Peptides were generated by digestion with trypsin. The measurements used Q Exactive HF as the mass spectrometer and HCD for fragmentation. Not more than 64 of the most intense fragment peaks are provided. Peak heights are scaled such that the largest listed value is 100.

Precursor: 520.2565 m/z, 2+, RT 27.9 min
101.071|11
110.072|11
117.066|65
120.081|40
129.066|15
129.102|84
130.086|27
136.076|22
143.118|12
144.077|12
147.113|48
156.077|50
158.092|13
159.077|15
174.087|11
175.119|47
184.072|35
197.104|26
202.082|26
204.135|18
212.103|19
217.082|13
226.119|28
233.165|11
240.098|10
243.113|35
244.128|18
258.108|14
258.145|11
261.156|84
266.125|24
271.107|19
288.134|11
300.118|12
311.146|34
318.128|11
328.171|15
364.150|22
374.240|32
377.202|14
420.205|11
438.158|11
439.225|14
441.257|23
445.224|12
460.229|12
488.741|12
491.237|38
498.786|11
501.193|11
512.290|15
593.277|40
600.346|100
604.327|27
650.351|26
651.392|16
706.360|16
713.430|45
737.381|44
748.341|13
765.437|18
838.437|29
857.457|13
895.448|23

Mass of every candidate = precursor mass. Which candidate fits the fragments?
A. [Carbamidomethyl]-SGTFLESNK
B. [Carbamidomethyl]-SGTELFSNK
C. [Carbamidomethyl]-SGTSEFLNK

C
b and y ions matched: 6 for A, 6 for B and 8 for C.

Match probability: 85%
Fragment ions: y1 147.113, y2 261.156, y3 374.240, y5 650.351, y6 737.381, y7 838.437, y8 895.448, b2 202.082, y1-H2O 129.102, y1-NH3 130.086, y2-NH3 244.128, y8-H2O^2+ 439.225, b2-H2O 184.072, b5-H2O 501.193, a1 117.066, a2 174.087, int(TSE-H2O) 300.118, int(TSE) 318.128, int(SEF) 364.150, Imm-F 120.081